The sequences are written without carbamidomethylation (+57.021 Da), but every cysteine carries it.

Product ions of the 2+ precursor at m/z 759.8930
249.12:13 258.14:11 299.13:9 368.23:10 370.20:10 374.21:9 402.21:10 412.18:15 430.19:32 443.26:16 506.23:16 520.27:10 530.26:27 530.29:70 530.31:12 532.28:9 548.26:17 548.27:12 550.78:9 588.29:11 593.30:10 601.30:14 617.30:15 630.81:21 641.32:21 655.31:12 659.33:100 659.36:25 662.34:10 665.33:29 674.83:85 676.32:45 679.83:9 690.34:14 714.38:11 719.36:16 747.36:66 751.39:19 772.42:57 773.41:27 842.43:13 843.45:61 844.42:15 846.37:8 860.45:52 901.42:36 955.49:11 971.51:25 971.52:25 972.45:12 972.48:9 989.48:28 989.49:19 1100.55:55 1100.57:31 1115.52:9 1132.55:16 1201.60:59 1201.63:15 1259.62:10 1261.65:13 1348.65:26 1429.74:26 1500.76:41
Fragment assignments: [(258.14, "y(3) +PAA"), (443.26, "y(5) +GK"), (530.29, "y(6) +S"), (659.33, "y(7) +E"), (772.42, "y(8) +L"), (843.45, "y(9) +A"), (971.52, "y(10) +Q"), (1100.55, "y(11) +E"), (550.78, "y(11)^2+"), (1201.60, "y(12) +T"), (601.30, "y(12)^2+"), (1348.65, "y(13) +F"), (674.83, "y(13)^2+"), (548.27, "b(5)"), (676.32, "b(6) +Q"), (747.36, "b(7) +A"), (860.45, "b(8) +L"), (989.49, "b(9) +E"), (1261.65, "b(12) +SGK"), (1429.74, "b(14) +PA"), (368.23, "y(4)-H2O"), (641.32, "y(7)-H2O"), (530.26, "b(5)-H2O"), (842.43, "b(8)-H2O"), (972.45, "b(9)-NH3"), (1115.52, "b(11)-H2O"), (751.39, "p-NH3^2+"), (430.19, "int TEQA"), (506.23, "int FTEQ")]
Interpretation: AVFTEQALESGKPAA
Chance of being right: 0.99
Formula: C67H107N17O23 | Precursor mass error: -0.7 ppm | Matched intensity: 63% | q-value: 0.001 | Precursor neutral mass: 1517.771 Da | Cleavage: one end was not made by the enzyme

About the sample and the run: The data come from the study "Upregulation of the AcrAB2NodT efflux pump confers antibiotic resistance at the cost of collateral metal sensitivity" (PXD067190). Sample: Caulobacter vibrioides. The sample: material: whole cells (total protein fraction). Protein digestion was performed with trypsin. Note that the instrument was timsTOF Pro.